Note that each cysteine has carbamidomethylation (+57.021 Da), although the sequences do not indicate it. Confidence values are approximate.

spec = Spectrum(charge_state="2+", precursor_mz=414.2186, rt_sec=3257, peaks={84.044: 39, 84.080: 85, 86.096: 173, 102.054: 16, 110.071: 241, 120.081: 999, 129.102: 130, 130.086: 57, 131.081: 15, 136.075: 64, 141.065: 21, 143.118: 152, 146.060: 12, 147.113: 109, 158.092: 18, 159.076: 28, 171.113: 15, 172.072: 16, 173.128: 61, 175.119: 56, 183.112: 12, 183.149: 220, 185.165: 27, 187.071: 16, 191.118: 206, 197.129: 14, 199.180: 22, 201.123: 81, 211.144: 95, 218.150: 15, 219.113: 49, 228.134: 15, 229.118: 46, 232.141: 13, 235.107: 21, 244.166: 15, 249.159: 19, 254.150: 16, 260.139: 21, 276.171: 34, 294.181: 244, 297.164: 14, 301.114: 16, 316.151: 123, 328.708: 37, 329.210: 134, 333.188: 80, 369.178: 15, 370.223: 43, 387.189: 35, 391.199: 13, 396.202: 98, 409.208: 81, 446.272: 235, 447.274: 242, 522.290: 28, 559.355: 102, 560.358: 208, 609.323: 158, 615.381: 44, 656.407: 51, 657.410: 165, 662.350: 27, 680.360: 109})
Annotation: K-NH3 immonium = 84.08, L/I immonium = 86.10, F immonium = 120.08, y1-H2O+ = 129.10, y1-NH3+ = 130.09, int. AS-CO = 131.08, int. AS-H2O = 141.07, y1+ = 147.11, int. AS = 159.08, int. SL-CO = 173.13, int. SL-H2O = 183.11, a2+ = 191.12, int. SL = 201.12, b2+ = 219.11, int. LD = 229.12, y2-H2O+ = 276.17, y2+ = 294.18, int. SLD = 316.15, int. ASLD = 387.19, y3-H2O+ = 391.20, y3+ = 409.21, y4+ = 522.29, y5+ = 609.32, y6-H2O+ = 662.35, y6+ = 680.36
Top hit: FASLDFK
P(correct): 0.99
PTMs: none | Formula: C40H58N8O11 | Calculated monoisotopic mass: 826.4225 Da | Error: +0.2 ppm | Matched intensity: 53% | Backbone bonds with an ion: 6 of 6 | Observed mass: 826.423 Da | Residues the ladder does not order: none

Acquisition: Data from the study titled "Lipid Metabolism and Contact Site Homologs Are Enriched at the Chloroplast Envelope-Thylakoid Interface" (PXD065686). The origin of the sample is Lathyrus oleraceus. Recorded for this sample: material: chloroplast membrane fraction; extract: sucrose gradient membrane fraction, in-gel tryptic digest. Digestion enzyme: trypsin. Mass spectrometer: Orbitrap Eclipse.